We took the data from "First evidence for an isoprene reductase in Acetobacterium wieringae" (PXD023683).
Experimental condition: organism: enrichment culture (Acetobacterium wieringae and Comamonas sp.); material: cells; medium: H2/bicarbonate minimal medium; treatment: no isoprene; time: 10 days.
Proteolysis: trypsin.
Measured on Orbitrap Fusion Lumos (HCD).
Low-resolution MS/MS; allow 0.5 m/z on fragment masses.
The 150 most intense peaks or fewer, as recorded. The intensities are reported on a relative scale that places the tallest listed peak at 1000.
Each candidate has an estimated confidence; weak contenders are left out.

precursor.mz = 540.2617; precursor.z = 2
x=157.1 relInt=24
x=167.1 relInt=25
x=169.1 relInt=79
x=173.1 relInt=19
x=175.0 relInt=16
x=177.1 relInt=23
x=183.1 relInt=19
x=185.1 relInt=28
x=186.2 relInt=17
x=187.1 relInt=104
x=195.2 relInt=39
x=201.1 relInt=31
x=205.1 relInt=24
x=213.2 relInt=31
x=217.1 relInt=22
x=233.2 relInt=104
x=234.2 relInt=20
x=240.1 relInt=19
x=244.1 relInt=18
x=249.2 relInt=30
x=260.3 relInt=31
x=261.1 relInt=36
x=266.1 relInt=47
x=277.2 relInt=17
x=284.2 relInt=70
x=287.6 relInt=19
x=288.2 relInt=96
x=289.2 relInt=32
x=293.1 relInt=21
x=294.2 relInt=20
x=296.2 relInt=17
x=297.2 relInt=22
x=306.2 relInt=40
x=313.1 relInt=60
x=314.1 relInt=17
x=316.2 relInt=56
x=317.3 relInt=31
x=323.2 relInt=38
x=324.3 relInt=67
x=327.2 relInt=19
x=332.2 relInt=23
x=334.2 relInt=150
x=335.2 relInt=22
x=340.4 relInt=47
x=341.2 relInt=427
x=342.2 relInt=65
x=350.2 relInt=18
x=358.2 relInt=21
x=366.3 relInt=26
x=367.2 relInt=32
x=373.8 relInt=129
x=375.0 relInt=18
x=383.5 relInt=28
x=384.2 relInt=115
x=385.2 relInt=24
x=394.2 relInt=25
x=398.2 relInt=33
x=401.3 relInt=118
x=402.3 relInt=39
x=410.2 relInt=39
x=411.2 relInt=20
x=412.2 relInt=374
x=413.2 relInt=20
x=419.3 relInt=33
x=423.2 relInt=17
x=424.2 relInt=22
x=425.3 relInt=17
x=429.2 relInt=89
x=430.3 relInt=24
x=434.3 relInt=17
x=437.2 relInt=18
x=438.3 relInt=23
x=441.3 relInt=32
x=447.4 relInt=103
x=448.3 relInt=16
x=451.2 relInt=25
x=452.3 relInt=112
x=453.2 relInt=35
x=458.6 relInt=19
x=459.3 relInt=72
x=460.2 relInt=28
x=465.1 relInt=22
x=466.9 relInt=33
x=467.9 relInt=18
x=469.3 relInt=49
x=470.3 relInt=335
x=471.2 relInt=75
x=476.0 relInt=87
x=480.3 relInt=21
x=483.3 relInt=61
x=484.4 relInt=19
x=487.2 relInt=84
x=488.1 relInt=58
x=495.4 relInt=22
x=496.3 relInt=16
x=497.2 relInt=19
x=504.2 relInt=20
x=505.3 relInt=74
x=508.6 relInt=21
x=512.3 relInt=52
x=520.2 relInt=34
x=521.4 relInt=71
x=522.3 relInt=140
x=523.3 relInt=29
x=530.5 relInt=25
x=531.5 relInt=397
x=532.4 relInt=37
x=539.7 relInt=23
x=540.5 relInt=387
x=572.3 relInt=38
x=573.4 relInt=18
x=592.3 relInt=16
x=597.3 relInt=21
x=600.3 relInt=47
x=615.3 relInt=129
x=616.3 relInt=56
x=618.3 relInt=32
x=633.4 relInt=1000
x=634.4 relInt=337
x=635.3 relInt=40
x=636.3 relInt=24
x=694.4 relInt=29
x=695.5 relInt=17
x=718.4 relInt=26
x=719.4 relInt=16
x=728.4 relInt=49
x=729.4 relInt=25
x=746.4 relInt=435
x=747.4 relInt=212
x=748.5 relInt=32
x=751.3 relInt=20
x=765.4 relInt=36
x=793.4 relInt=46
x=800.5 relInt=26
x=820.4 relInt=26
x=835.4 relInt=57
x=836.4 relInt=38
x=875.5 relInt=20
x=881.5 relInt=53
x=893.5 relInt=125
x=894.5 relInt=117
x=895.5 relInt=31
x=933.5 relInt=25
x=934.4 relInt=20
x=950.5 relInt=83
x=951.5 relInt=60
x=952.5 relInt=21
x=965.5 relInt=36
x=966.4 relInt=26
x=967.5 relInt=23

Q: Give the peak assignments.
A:
284.2	y2 +HK
341.2	y3 +G
470.3	y4 +E
633.4	y5 +Y
746.4	y6 +L
373.8	y6²⁺
893.5	y7 +F
950.5	y8 +G
476.0	y8²⁺
187.1	b2 +EG
334.2	b3 +F
323.2	y3-H2O
452.3	y4-H2O
615.3	y5-H2O
728.4	y6-H2O
875.5	y7-H2O
169.1	b2-H2O
316.2	b3-H2O
429.2	b4-H2O
306.2	a3
447.4	b4 or y7²⁺
531.5	precursor-H2O²⁺
430.3	b4-H2O 13C
471.2	y4 13C
634.4	y5 13C
747.4	y6 13C
951.5	y8 13C

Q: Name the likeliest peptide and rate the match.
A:
- EGFLYEGHK | 0.99

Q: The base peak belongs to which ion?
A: The ion y5 gives the peak at m/z 633.4; it corresponds to the last 5 residues (YEGHK), charge 1+.

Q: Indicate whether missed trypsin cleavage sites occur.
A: No missed sites.